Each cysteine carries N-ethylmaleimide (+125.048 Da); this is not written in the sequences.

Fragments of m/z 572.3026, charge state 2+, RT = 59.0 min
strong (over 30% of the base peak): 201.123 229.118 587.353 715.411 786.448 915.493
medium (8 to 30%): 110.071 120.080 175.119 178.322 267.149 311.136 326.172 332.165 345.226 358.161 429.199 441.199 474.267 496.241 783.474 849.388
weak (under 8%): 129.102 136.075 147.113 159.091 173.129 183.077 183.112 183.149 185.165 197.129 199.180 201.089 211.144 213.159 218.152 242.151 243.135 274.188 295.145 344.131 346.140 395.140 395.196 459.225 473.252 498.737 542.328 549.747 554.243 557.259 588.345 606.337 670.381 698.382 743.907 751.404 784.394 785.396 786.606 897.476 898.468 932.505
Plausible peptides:
1) DLEAQLEAVR - 99%
Molecular formula: C48H82N14O18; Explained intensity: 62%; Source protein: FGENESH: predicted gene_8.50 protein (FGENESH: predicted gene_8.50, A0A0K3CF58); Position in protein: 984-993; Organism: Rhodotorula toruloides; Stretches of unproven order: D1-L2
Marked peaks:
y1 175.119
int EA-H2O 183.077
int EA 201.089
a2 201.123
b2 229.118
int QL 242.151
int LE 243.135
y2 274.188
y3 345.226
b3 358.161
b4 429.199
y4 474.267
b5 557.259
y5 587.353
y6-NH3 698.382
y6 715.411
y7 786.448
y8-H2O 897.476
y8-NH3 898.468
y8 915.493

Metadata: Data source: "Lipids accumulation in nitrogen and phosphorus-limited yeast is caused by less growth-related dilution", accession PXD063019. The study covers Yarrowia lipolytica and Rhodotorula toruloides. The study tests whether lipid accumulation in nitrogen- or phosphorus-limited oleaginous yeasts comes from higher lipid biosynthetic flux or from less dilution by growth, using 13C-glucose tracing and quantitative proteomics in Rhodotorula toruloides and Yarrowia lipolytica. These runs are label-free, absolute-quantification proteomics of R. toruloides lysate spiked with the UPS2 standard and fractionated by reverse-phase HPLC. Enzyme: trypsin. Fragmentation by HCD.